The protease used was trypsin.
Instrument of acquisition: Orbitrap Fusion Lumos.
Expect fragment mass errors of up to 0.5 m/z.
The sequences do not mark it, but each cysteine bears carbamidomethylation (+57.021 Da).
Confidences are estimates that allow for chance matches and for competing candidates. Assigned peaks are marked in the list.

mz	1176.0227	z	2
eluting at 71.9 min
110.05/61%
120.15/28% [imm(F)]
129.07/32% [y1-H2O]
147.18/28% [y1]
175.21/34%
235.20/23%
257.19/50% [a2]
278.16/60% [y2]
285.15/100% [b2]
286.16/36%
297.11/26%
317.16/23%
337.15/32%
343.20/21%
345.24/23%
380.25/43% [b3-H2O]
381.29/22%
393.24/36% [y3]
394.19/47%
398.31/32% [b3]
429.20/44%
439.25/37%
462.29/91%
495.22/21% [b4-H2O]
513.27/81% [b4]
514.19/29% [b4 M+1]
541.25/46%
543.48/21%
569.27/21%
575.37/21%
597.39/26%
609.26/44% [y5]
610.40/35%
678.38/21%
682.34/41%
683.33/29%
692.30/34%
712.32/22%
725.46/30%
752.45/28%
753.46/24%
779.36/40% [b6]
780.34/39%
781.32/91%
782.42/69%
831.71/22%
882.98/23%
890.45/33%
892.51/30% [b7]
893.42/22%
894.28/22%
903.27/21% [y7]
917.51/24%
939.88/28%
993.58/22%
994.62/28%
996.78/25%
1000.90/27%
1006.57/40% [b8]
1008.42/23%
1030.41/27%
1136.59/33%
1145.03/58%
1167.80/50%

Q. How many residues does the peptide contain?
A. 19 residues in total.

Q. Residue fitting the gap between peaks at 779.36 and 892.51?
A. The match is leucine or isoleucine (L/I): gap 113.15, residue mass 113.08.

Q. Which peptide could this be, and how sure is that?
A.
#1 HFIDHEINSIQNFM[+15.9949]SEDMK (0.99)

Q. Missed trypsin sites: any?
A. The peptide contains none.